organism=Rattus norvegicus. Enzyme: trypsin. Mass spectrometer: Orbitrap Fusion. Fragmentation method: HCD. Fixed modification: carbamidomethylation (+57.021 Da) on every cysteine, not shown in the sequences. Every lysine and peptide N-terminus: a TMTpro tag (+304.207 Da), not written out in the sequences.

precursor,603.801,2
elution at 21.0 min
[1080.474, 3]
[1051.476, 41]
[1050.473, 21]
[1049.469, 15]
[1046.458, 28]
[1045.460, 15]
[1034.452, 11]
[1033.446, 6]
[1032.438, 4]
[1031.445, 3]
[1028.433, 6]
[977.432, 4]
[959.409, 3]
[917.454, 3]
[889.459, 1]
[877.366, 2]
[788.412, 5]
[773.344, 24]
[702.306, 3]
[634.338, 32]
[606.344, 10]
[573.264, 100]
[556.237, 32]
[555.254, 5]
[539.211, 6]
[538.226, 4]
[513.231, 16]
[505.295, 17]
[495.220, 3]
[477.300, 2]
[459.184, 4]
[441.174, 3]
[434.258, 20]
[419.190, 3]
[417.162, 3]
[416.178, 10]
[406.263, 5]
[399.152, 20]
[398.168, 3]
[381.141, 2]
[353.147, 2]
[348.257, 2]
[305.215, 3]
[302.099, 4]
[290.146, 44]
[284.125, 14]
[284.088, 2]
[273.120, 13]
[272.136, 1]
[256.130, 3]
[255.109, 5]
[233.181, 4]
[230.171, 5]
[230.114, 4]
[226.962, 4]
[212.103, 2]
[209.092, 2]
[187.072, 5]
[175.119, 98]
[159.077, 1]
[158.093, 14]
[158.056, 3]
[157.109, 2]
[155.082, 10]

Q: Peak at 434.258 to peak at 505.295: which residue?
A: Gap: 71.037 | Match: alanine (A) | Residue mass: 71.037

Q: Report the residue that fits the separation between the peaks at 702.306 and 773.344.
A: Spacing 71.038 -> alanine (A), residue mass 71.037.

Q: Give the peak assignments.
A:
y1+ +R 175.119
y2+ +D 290.146
y3+ +E 419.190
y5+ +PG 573.264
y6+ +E 702.306
y7+ +A 773.344
b1+ +E 434.258
b2+ +A 505.295
b3+ +E 634.338
b5+ +PG 788.412
b6+ +E 917.454
y1-H2O+ 157.109
y1-NH3+ 158.093
y2-H2O+ 272.136
y2-NH3+ 273.120
y4-NH3+ 459.184
y5-H2O+ 555.254
y5-NH3+ 556.237
a1+ 406.263
a2+ 477.300
a3+ 606.344
a6+ 889.459
int. PG 155.082
int. GE-CO 159.077
int. GE 187.072
int. GED-H2O 284.088
int. EPG 284.125
int. GED 302.099
int. PGED 399.152
whole tag 305.215

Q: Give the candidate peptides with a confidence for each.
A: EAEPGEDR
Estimated confidence: 0.99
Runners-up: none found

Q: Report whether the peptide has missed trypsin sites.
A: The peptide contains none.